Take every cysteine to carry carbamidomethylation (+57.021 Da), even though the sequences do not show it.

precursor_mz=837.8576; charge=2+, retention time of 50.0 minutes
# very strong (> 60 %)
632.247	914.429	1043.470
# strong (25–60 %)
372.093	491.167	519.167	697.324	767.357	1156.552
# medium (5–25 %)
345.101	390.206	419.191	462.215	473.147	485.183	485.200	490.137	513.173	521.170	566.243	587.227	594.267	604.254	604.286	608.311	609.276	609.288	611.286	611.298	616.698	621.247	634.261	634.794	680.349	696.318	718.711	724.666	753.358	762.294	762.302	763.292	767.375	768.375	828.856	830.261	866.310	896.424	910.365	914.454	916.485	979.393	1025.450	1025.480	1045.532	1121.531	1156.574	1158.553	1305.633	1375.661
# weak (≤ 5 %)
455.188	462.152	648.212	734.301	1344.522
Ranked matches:
1. GY(+79.97)AFIEFASFEDAK (confidence 99%)
Modifications: phosphorylation on Y2; Formula: C76H104N15O26P; Calculated monoisotopic mass: 1673.7015 Da; Matched intensity: 60%; Bonds covered: 8 of 13; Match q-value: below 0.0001; Protein: Nucleolin (NCL, P19338); Position in protein: 524-537; Residues whose order the peaks leave open: G1-A3, E11-K14
Annotation: {"b(3)": 372.093, "y(4)": 462.215, "a(4)": 491.167, "b(4)": 519.167, "a(5)": 604.254, "y(5)": 609.288, "b(5)": 632.247, "y(6)": 696.318, "y(7)": 767.357, "parent-H2O^2": 828.856, "y(8)-H2O": 896.424, "y(8)": 914.429, "b(8)": 979.393, "y(9)-H2O": 1025.450, "y(9)": 1043.470, "y(10)": 1156.552}

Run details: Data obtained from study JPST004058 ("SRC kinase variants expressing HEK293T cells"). Material from Homo sapiens was analysed. Sample details: strain: HEK293T; material: cell lysate; extract: TiO2 phosphopeptide enrichment. Protease used: trypsin.